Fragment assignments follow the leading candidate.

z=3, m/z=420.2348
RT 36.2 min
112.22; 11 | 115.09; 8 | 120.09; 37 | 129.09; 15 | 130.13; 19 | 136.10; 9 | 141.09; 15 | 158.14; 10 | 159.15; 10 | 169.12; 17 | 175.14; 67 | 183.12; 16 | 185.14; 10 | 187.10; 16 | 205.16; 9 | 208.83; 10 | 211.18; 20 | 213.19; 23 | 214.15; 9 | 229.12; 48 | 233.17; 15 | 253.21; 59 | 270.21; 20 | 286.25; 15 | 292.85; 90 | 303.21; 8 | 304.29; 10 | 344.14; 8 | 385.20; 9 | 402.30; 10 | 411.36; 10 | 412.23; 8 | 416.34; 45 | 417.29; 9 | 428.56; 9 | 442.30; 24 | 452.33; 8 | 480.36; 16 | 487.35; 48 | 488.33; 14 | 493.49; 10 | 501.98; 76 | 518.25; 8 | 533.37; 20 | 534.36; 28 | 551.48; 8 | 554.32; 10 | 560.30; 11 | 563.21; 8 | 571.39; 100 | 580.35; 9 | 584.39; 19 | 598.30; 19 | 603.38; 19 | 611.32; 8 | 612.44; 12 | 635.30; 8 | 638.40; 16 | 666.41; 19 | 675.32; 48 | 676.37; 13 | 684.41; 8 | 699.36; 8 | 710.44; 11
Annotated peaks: 175.14 = y1 +R; 303.21 = y2 +K; 416.34 = y3 +L; 487.35 = y4 +A; 584.39 = y5 +P; 292.85 = y5 2+; 699.36 = y6 +D; 428.56 = y7 2+ +R; 501.98 = y8 2+ +F; 551.48 = y9 2+ +V; 560.30 = b4; 675.32 = b5 +D; 229.12 = a2; 158.14 = b1 or y1-NH3; 120.09 = imm. F; 417.29 = y3 13C; 488.33 = y4 13C; 676.37 = b5 13C
Hits:
1. [+42.0106]-DVFRDPALKR (85%)
Intensity explained: 44%
Bonds covered: 9 of 9
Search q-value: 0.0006

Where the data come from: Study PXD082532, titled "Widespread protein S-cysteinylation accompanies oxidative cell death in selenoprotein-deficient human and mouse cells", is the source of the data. Species in the dataset: Homo sapiens and Mus musculus. The sample: extract: in-gel tryptic digest. Peptides were produced with trypsin as the protease. Run on Orbitrap Fusion Lumos, fragmented with HCD. MS2 resolution: low (0.5 m/z tolerance).